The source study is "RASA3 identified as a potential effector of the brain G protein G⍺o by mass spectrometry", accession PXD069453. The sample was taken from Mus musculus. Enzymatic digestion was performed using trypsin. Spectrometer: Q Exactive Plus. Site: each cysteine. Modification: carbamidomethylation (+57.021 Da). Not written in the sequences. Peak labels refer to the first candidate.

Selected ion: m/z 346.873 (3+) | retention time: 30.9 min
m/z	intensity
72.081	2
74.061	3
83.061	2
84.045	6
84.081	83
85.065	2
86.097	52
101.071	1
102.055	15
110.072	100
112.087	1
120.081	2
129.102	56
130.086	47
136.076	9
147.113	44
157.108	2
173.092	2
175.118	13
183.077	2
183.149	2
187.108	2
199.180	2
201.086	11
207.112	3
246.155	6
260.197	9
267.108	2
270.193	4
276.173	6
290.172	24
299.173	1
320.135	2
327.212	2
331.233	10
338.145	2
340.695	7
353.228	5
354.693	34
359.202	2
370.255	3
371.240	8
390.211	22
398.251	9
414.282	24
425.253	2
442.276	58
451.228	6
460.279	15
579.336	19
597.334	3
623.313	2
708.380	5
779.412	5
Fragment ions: {"147.11": "y1+ +K", "74.06": "y1++", "260.20": "y2+ +L", "331.23": "y3+ +A", "460.28": "y4+ +E", "597.33": "y5+ +H", "299.17": "y5++", "270.19": "b2+ +RI", "371.24": "b3+ +T", "442.28": "b4+ +A", "579.34": "b5+ +H", "290.17": "b5++", "708.38": "b6+ +E", "354.69": "b6++", "779.41": "b7+ +A", "390.21": "b7++", "129.10": "y1-H2O+", "130.09": "y1-NH3+", "353.23": "b3-H2O+", "425.25": "b4-NH3+", "414.28": "a4+", "173.09": "int. TA", "183.08": "int. EA-H2O", "201.09": "int. EA", "267.11": "int. HE", "320.14": "int. AHE-H2O", "338.15": "int. AHE", "451.23": "int. HEAL", "84.05": "imm E-H2O", "84.08": "imm K-NH3", "86.10": "imm L/I", "102.06": "imm E", "110.07": "imm H", "112.09": "imm R-NH3"}
Top hit: RITAHEALK (near certain, 99%)
PTMs: none; Formula: C45H79N15O13; Monoisotopic mass: 1037.5982 Da; Share of listed intensity explained: 90%; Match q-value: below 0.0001; Protein: Calcium/calmodulin-dependent protein kinase type II subunit beta (Camk2b, P28652); Protein positions: 260-268; Precursor neutral mass: 1037.597 Da